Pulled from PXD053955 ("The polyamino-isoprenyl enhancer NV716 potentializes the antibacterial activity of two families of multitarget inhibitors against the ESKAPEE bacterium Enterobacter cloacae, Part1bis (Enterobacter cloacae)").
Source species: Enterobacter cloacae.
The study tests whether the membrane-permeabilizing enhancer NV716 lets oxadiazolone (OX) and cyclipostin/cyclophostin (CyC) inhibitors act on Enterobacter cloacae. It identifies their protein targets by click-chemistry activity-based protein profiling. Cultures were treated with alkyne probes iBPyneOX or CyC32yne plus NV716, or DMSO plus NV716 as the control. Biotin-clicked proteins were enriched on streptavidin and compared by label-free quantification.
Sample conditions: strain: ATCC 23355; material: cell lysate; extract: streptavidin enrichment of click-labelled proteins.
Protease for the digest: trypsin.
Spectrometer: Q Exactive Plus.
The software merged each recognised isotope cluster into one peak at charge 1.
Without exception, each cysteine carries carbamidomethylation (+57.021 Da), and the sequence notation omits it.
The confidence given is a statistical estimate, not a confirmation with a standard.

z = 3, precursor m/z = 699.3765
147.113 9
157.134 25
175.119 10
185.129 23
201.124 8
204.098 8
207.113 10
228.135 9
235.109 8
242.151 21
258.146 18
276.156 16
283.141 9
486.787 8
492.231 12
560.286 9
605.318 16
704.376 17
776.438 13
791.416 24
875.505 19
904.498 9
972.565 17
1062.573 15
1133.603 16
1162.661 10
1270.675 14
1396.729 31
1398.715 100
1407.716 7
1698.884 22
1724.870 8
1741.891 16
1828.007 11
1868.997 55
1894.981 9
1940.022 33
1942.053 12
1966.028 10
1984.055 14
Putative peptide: IAGIYK(carb)HHASAISVLTDEK
Estimated confidence: leaning, 80%
Measured neutral mass: 2095.108 Da
Peak labels:
147.113: y1
157.134: a2
185.129: b2
201.124: internal IS
242.151: b3
258.146: y2-H2O
276.156: y2
492.231: y4
605.318: y5
704.376: y6
791.416: y7
904.498: y8
1062.573: y10
1133.603: y11
1270.675: y12
1407.716: y13
1724.870: y15-NH3
1741.891: y15
1894.981: y17-NH3
1966.028: y18-NH3